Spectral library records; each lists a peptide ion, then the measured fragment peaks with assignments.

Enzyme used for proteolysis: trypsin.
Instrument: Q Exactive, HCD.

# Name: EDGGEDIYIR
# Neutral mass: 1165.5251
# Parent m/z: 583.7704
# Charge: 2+
Peak m/z | Abundance (%) | Annotation
84.045 | 17 | immonium E-H2O
86.097 | 22 | immonium L/I
87.056 | 2 | int(GG-CO)
91.055 | 3 | 
96.775 | 19 | 
102.055 | 29 | a1+
115.050 | 8 | int(GG)
119.049 | 3 | 
136.076 | 70 | immonium Y
143.117 | 3 | 
155.081 | 3 | 
159.077 | 3 | int(GE-CO)
173.056 | 2 | int(DG)
175.119 | 56 | y1+
181.061 | 16 | 
184.072 | 7 | 
185.128 | 3 | 
187.071 | 16 | int(GE)
199.071 | 23 | 
201.124 | 3 | 
217.081 | 15 | a2+
223.107 | 16 | 
223.155 | 9 | 
227.066 | 42 | b2-H2O+
244.093 | 17 | int(GGE)
244.128 | 8 | 
245.077 | 18 | b2+
249.159 | 3 | 
251.150 | 12 | 
256.092 | 8 | 
284.087 | 23 | b3-H2O+
288.203 | 34 | y2+
295.104 | 29 | 
302.098 | 10 | b3+
313.114 | 9 | 
323.098 | 13 | 
341.109 | 33 | b4-H2O+
348.117 | 3 | 
359.119 | 15 | b4+
451.266 | 100 | y3+
452.140 | 7 | 
470.150 | 14 | b5-H2O+
549.160 | 3 | 
564.266 | 3 | 
564.351 | 47 | y4+
567.171 | 13 | 
634.812 | 7 | 
664.288 | 3 | 
679.376 | 89 | y5+
690.854 | 4 | 
691.358 | 16 | 
692.349 | 3 | 
740.357 | 2 | 
748.364 | 2 | 
748.872 | 33 | 
790.407 | 9 | y6-H2O+
792.385 | 37 | 
808.419 | 20 | y6+
865.438 | 12 | y7+
922.461 | 52 | y8+
1010.482 | 3 | 
1011.472 | 3 | 
1037.483 | 10 | y9+
1038.498 | 3 | y9+ M+1
Probability correct: 0.99

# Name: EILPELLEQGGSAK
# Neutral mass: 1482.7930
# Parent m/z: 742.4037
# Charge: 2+
Peak m/z | Abundance (%) | Annotation
120.081 | 5 | 
125.389 | 2 | 
125.400 | 5 | 
125.511 | 2 | 
129.066 | 2 | 
129.102 | 4 | y1-H2O+
130.086 | 1 | y1-NH3+
147.112 | 4 | y1+
175.118 | 2 | 
183.149 | 6 | int(LP-CO)
197.128 | 7 | 
199.107 | 9 | int(PE-CO)
200.140 | 1 | y2-H2O+
201.123 | 3 | y2-NH3+
211.144 | 4 | int(LP)
215.139 | 51 | a2+
218.150 | 2 | y2+
225.123 | 10 | b2-H2O+
227.102 | 29 | int(PE)
228.134 | 2 | 
243.134 | 69 | b2+
300.154 | 3 | 
305.181 | 2 | y3+
310.213 | 2 | 
338.206 | 5 | b3-H2O+
340.187 | 17 | int(LPE)
356.217 | 7 | b3+
362.204 | 1 | y4+
419.224 | 8 | y5+
425.275 | 3 | a4+
453.271 | 6 | b4+
499.299 | 2 | 
499.726 | 3 | 
529.271 | 2 | y6-H2O+
530.260 | 2 | y6-NH3+
547.282 | 9 | y6+
555.792 | 5 | y11-H2O++
564.302 | 3 | b5-H2O+
564.798 | 83 | y11++
582.315 | 4 | b5+
621.340 | 16 | y12++
626.353 | 2 | 
658.315 | 2 | y7-H2O+
659.300 | 1 | y7-NH3+
663.889 | 3 | 
676.325 | 23 | y7+
695.396 | 2 | b6+
710.374 | 2 | int(PELLEQ)
789.409 | 25 | y8+
902.493 | 24 | y9+
964.482 | 2 | 
982.486 | 2 | 
998.446 | 2 | 
1013.521 | 2 | y10-H2O+
1015.477 | 2 | 
1031.537 | 13 | y10+
1110.578 | 3 | y11-H2O+
1116.625 | 3 | 
1128.589 | 100 | y11+
1241.675 | 9 | y12+
Probability correct: 0.99

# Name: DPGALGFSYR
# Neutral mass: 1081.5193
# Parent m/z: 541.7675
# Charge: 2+
Peak m/z | Abundance (%) | Annotation
82.488 | 4 | 
84.045 | 5 | 
84.082 | 2 | 
86.097 | 22 | immonium L/I
96.716 | 2 | 
96.773 | 5 | 
101.072 | 8 | 
115.087 | 2 | 
120.081 | 25 | immonium F
129.103 | 2 | 
136.076 | 3 | immonium Y
144.102 | 2 | 
146.092 | 2 | 
147.113 | 2 | 
155.082 | 10 | int(PG)
162.092 | 2 | 
167.081 | 5 | 
175.119 | 14 | y1+
185.092 | 38 | a2+
186.093 | 2 | a2+ M+1
195.077 | 4 | b2-H2O+
201.123 | 11 | 
204.134 | 7 | 
207.113 | 25 | int(FS-CO)
213.087 | 35 | b2+
226.119 | 18 | int(PGA)
229.119 | 2 | 
235.071 | 2 | 
235.107 | 4 | int(FS)
236.103 | 2 | 
240.097 | 5 | 
249.124 | 6 | 
252.098 | 12 | b3-H2O+
270.108 | 63 | b3+
275.170 | 2 | 
311.207 | 6 | 
313.150 | 14 | a4+
323.135 | 5 | b4-H2O+
324.119 | 6 | 
338.181 | 2 | y2+
339.202 | 5 | int(PGAL)
341.145 | 49 | b4+
349.189 | 2 | 
425.214 | 8 | y3+
426.235 | 8 | a5+
454.229 | 13 | b5+
457.906 | 2 | 
469.280 | 2 | 
484.253 | 14 | y9++
489.245 | 4 | 
493.771 | 8 | 
511.247 | 2 | b6+
524.248 | 10 | 
567.304 | 2 | 
572.286 | 13 | y4+
629.304 | 100 | y5+
671.349 | 9 | 
686.850 | 2 | 
725.359 | 2 | y6-NH3+
742.388 | 74 | y6+
807.454 | 4 | 
813.425 | 25 | y7+
870.446 | 44 | y8+
986.528 | 4 | 
Probability correct: 0.99

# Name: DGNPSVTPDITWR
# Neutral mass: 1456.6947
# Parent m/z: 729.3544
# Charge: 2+
Peak m/z | Abundance (%) | Annotation
101.071 | 6 | 
102.056 | 5 | 
120.081 | 13 | 
129.102 | 13 | 
130.050 | 4 | 
136.076 | 6 | 
147.077 | 6 | 
147.113 | 5 | 
157.097 | 8 | int(PS-CO)
167.081 | 10 | int(PS-H2O)
173.055 | 10 | b2+
175.119 | 15 | y1+
185.092 | 19 | int(PS)
187.072 | 5 | 
194.082 | 5 | 
201.123 | 6 | int(VT)
218.115 | 8 | 
228.135 | 4 | 
258.110 | 5 | 
266.150 | 17 | int(PSV-H2O)
268.165 | 8 | 
269.088 | 7 | b3-H2O+
272.173 | 6 | 
274.121 | 6 | 
284.160 | 12 | int(PSV)
287.099 | 23 | b3+
329.193 | 5 | 
349.152 | 8 | 
353.257 | 4 | 
361.199 | 5 | y2+
367.198 | 12 | 
381.249 | 9 | 
385.208 | 15 | int(PSVT)
436.147 | 7 | 
453.170 | 9 | b5-H2O+
454.156 | 8 | b5-NH3+
460.252 | 7 | 
462.243 | 16 | y3+
531.287 | 11 | 
535.211 | 15 | 
541.280 | 11 | 
552.238 | 8 | b6-H2O+
553.226 | 7 | b6-NH3+
570.257 | 4 | b6+
575.331 | 17 | y4+
577.308 | 10 | y10-H2O++
586.309 | 63 | y10++
654.282 | 4 | 
671.303 | 5 | b7+
678.354 | 12 | 
690.358 | 7 | y5+
720.848 | 8 | parent-NH3++
787.409 | 94 | y6+
792.402 | 4 | 
821.399 | 15 | 
822.415 | 4 | 
844.430 | 8 | 
888.457 | 100 | y7+
937.466 | 5 | 
968.474 | 4 | 
987.526 | 36 | y8+
1074.559 | 30 | y9+
1084.552 | 6 | 
1171.608 | 43 | y10+
Probability correct: 0.99